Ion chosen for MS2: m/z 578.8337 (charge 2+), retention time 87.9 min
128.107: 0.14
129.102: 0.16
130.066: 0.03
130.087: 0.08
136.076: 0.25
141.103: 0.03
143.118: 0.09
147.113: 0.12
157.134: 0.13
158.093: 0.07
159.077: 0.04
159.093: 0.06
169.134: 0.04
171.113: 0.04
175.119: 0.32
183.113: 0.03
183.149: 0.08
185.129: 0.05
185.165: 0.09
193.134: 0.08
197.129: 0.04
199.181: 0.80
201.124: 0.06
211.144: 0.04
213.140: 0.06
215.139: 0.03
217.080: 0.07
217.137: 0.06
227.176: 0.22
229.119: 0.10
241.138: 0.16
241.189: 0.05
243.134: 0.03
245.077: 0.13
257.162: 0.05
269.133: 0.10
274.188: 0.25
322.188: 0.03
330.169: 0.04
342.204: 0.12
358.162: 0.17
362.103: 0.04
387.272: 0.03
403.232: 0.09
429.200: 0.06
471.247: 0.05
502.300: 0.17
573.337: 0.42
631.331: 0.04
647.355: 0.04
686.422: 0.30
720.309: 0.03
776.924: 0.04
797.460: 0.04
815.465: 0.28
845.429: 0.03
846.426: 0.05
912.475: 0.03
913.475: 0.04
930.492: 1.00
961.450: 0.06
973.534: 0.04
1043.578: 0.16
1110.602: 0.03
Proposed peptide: LLDELAVEVR
Confidence: very strong
Modified residues: none | Elemental formula: C51H89N13O17 | Precursor mass error: +2.5 ppm | Bonds covered: 9 of 9 | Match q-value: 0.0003 | Protein's organism: Bombyx mori | Residues whose order the peaks leave open: none
Matched peaks:
y8: 930.492
a2: 199.181
y5: 573.337
y1: 175.119
y6: 686.422
y7: 815.465
y2: 274.188
b2: 227.176
int. LDE: 358.162
y4: 502.300
y9: 1043.578
int. LA-CO: 157.134
int. DE: 245.077
b3: 342.204
int. LD: 229.119
int. AV-CO: 143.118
y3: 403.232
y1-NH3: 158.093
int. LD-CO: 201.124
int. DELA: 429.200
int. LA: 185.129
b4: 471.247
y2-NH3: 257.162
y7-H2O: 797.460
int. AV: 171.113
int. EL: 243.134
y8-H2O: 912.475
int. EL-CO: 215.139

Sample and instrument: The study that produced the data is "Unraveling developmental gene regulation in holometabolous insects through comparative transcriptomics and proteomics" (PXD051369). Species of origin: Bombyx mori. Sample conditions: material: whole animal; time: pupa, day 3 post-pupation; stage: pupa. Protein digestion was performed with trypsin. Mass spectrometer Orbitrap Exploris 480, fragmentation HCD.